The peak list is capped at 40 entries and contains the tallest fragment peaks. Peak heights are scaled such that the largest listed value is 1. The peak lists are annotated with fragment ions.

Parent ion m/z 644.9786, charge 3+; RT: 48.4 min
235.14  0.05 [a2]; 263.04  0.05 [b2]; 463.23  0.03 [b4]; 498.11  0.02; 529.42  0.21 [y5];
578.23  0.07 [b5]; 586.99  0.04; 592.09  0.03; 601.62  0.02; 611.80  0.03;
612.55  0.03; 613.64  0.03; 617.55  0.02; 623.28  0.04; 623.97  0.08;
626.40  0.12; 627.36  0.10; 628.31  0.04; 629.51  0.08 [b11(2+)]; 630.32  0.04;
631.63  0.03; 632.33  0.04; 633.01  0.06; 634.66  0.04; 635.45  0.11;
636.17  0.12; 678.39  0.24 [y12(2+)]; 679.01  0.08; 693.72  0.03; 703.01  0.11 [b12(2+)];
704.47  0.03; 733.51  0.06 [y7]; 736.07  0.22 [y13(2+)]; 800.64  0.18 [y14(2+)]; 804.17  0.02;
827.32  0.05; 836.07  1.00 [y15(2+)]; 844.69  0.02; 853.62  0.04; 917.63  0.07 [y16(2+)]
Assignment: VYAEDPYKSFGM[Oxidation]PSIGR
Probability: 0.99
Other candidates: none close
Mods: oxidation on M12
Elemental formula: C87H129N21O27S
Monoisotopic mass: 1931.9087 Da
Error: +2.7 ppm
Intensity explained: 64%
Residues whose order the peaks leave open: P6-F10, P13-R17

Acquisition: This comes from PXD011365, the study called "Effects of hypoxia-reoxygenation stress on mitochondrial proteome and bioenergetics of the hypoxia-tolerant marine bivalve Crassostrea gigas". Derived from Magallana gigas. Sample conditions: material: gill mitochondria. Cleavage enzyme: trypsin. Which fragmentation method? CID. The fragment scans are low resolution (about ±0.5 m/z).